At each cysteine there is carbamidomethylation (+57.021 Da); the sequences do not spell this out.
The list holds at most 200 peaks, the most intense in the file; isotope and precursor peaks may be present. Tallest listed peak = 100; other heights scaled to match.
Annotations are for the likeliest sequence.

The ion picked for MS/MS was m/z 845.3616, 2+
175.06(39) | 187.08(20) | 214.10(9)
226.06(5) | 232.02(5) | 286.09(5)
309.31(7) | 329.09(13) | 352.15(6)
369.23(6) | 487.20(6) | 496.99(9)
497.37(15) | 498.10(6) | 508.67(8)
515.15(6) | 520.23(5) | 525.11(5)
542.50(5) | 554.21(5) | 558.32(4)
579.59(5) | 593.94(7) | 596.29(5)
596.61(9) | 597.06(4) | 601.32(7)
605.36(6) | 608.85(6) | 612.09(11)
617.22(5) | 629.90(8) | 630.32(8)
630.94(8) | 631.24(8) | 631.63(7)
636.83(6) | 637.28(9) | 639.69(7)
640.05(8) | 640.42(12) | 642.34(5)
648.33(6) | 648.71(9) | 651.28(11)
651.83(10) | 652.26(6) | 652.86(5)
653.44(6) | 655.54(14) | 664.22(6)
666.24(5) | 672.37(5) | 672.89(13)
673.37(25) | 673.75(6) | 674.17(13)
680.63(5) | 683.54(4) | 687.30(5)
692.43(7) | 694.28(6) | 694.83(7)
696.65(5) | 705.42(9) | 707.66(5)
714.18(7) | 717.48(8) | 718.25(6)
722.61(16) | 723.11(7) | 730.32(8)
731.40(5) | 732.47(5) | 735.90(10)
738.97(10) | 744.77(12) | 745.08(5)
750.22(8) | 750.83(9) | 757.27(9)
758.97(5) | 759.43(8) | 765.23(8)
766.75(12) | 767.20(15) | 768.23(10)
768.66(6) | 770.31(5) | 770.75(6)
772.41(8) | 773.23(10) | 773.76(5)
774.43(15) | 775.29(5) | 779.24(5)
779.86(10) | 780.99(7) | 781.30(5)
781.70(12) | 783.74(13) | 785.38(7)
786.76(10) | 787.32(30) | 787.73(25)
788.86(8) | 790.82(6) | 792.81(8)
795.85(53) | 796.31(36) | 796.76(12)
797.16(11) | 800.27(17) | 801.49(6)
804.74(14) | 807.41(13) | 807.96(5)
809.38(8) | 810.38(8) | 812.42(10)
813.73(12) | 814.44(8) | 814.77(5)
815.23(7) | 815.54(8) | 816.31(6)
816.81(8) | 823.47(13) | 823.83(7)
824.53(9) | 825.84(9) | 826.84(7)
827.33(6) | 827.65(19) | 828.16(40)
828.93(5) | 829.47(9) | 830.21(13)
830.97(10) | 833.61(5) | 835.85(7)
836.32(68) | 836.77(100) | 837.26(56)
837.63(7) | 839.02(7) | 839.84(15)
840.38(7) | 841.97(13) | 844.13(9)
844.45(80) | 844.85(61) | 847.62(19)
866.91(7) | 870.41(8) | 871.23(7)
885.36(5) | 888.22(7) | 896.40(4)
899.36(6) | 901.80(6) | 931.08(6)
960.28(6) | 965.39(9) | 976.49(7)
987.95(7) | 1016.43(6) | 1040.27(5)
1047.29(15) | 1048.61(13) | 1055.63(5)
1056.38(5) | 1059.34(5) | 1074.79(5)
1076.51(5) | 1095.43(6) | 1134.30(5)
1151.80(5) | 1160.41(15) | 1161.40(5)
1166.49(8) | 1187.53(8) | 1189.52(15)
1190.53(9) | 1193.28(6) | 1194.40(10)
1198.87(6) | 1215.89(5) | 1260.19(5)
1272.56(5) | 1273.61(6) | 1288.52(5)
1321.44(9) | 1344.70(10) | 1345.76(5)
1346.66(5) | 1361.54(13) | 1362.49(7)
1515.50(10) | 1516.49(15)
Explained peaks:
  175.06 y1
  214.10 b2
  329.09 b3
  352.15 y3-NH3
  369.23 y3
  487.20 a4
  496.99 y4 or b4-H2O
  515.15 b4
  730.32 b6
  738.97 y12 2+
  800.27 y7
  836.77 p-H2O 2+
  1047.29 y9 or b9-NH3
  1193.28 b10
  1321.44 b11
  1361.54 y11
  1362.49 y11 M+1
  1515.50 b13
First choice: GRDWQSCSSEQGHR
Confidence in the match: high, 99%
Error: +0.8 ppm; Protein: Repetin (RPTN, Q6XPR3); Protein positions: 676-689; Organism: Homo sapiens; Measured neutral mass: 1688.709 Da

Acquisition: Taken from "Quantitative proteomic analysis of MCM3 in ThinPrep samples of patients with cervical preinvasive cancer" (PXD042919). Taxon: Homo sapiens. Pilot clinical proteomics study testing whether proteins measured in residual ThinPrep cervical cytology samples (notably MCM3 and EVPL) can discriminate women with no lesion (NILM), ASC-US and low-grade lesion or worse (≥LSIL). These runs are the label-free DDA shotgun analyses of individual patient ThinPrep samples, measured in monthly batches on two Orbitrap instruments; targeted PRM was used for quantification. Sample details: material: cervical cytology cells (ThinPrep liquid-based sample); method: Orbitrap Fusion, DDA. Cleaved with trypsin. Fragments were measured at unit resolution, so match them within 0.5 m/z.